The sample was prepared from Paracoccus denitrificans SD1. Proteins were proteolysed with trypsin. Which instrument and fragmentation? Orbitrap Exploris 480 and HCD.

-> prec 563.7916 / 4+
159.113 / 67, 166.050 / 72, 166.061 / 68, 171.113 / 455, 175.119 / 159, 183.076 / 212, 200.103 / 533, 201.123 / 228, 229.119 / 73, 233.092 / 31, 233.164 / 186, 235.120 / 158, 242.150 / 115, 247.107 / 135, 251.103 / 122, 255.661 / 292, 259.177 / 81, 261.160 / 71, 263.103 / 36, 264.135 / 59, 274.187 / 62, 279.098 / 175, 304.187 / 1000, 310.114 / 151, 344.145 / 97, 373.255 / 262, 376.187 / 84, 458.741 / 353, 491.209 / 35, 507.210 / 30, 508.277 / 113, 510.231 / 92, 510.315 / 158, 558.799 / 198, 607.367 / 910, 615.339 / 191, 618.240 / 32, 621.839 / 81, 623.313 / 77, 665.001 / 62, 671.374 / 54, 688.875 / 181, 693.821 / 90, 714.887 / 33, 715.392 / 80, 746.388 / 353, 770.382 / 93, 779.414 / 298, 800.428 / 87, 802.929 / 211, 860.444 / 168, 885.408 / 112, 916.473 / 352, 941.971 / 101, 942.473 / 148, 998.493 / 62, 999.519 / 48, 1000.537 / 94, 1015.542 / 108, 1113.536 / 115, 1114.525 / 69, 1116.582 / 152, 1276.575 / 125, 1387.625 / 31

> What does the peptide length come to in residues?
The peptide is 20 residues long.

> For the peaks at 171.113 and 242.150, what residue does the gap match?
The difference is 71.037, which corresponds to alanine (A), residue mass 71.037.

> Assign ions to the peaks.
y(5)++ = 304.187 | y(5) = 607.367 | int. AQ = 200.103 | b(2) = 171.113 | y(13)++ = 746.388 | y(8)++ = 458.741 | y(8) = 916.473 | y(7) = 779.414 | y(4)++ = 255.661 | y(3) = 373.255 | int. TV = 201.123 | y(14)++ = 802.929 | y(10)++ = 558.799 | y(11)++ = 615.339 | int. FL-CO = 233.164 | y(12)++ = 688.875 | int. YD = 279.098 | y(15)++ = 860.444 | y(1) = 175.119 | y(4) = 510.315 | int. PH = 235.120 | y(10) = 1116.582 | int. HGD = 310.114 | y(16)++ isotope = 942.473 | int. YD-CO = 251.103 | b(3) = 242.150 | y(9)++ = 508.277 | y(9) = 1015.542 | y(16)++ = 941.971 | int. DLD = 344.145 | int. LDF = 376.187 | int. DL = 229.119 | int. FL = 261.160 | y(2) = 274.187 | int. DF = 263.103 | int. DLDF = 491.209 | int. YDLD = 507.210

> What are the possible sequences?
GIAQYDLDFLTVHGDPHVVR
How sure: 0.99

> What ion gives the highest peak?
It is y(5)++ at m/z 304.187: the last 5 residues (PHVVR), charge 2+.

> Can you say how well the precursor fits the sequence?
Theoretical m/z 563.7919; mass error -0.6 ppm.

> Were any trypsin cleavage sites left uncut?
No missed cleavages.

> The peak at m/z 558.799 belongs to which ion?
At m/z 558.799: y(10)++, corresponding to the last 10 residues (TVHGDPHVVR), charge 2+.